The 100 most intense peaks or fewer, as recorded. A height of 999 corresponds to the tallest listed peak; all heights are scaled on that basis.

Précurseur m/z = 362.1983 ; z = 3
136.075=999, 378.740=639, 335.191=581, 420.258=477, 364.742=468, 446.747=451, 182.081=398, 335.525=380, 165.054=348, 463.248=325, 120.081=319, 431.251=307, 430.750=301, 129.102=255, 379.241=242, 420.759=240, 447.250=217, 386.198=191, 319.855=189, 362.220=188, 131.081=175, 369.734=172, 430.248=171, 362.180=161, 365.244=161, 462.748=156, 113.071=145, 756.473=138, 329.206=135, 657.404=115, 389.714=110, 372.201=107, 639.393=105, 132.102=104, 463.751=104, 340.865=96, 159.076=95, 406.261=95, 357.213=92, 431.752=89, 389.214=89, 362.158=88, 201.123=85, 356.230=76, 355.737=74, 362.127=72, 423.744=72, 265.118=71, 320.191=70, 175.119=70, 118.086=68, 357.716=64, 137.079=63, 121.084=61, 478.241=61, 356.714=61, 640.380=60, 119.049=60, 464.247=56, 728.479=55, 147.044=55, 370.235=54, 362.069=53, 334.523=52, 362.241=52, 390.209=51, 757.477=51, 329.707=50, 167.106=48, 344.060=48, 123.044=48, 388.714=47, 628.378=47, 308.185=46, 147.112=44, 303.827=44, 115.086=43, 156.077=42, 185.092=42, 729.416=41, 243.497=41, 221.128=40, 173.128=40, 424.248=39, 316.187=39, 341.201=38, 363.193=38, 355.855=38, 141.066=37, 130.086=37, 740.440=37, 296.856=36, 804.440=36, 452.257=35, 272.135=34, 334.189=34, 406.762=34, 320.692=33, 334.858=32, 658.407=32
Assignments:
136.075 → Imm-Y
137.079 → Imm-Y isotope
182.081 → y(1)
265.118 → y(2)-CH4SO
329.206 → b(6)++
329.707 → b(6)++ isotope
340.865 → p-CH4SO+++
341.201 → p-CH4SO+++ isotope
369.734 → b(7)-H2O++
370.235 → b(7)-H2O++ isotope
378.740 → b(7)++
379.241 → b(7)++ isotope
452.257 → b(8)++
639.393 → b(6)-H2O
640.380 → b(6)-NH3
657.404 → b(6)
658.407 → b(6) isotope
728.479 → a(7)
756.473 → b(7)
757.477 → b(7) isotope
Candidate: KLRASTVM(ox)Y
Assignment confidence: 90%
Competing matches: none in contention
Chemical formula: C47H81N13O14S
Cleavages seen: 3 of 8
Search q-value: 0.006
Measured neutral mass: 1083.573 Da
Stretches of unproven order: K1-T6

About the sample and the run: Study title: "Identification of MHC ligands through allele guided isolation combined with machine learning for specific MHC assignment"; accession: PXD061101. The sample analysed here came from Homo sapiens. Measurement was carried out with no protease digestion. Note that the data were acquired on Q Exactive with HCD fragmentation.